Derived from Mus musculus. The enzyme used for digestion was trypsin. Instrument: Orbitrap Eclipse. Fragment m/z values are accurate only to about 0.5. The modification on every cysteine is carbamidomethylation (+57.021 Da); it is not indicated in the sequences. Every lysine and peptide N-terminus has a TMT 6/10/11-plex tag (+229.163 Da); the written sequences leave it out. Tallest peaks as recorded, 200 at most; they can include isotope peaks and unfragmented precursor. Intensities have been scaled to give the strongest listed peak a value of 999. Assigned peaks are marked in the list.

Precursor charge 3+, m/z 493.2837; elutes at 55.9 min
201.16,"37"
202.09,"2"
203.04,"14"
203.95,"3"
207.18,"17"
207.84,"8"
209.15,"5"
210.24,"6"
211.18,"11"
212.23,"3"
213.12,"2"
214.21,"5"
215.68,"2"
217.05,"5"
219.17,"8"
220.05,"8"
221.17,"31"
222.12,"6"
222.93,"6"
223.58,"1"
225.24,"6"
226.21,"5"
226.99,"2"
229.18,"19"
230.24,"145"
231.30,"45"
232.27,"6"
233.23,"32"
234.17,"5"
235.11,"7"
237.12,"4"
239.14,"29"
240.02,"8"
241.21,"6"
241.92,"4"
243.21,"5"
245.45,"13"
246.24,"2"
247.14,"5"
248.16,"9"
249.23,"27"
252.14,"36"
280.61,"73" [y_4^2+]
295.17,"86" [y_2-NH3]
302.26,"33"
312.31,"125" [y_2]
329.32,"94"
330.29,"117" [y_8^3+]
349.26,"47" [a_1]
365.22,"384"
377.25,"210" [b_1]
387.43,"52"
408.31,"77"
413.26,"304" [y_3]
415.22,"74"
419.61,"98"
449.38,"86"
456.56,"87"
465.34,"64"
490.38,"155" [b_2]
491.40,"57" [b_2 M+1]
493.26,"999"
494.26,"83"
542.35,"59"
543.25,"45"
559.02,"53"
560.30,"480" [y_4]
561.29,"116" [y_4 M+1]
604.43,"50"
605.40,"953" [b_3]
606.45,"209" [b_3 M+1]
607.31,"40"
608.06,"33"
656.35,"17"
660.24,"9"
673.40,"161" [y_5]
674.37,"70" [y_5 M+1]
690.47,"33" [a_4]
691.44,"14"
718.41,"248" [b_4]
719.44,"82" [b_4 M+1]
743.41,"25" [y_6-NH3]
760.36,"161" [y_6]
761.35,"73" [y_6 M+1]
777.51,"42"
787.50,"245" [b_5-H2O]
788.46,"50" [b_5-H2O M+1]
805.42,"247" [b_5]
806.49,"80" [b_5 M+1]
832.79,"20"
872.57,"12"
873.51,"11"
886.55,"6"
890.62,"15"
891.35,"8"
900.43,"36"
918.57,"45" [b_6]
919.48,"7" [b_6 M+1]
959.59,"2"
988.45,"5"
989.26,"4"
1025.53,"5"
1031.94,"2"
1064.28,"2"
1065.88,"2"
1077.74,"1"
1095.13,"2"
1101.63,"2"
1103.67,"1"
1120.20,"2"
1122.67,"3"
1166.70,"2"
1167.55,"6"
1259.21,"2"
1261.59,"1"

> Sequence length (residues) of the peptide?
10 residues.

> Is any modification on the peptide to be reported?
No, none.

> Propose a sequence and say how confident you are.
1. FLDLSLFTHR (99%)

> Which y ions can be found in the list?
y2, y3, y4, y5, y6 and y8.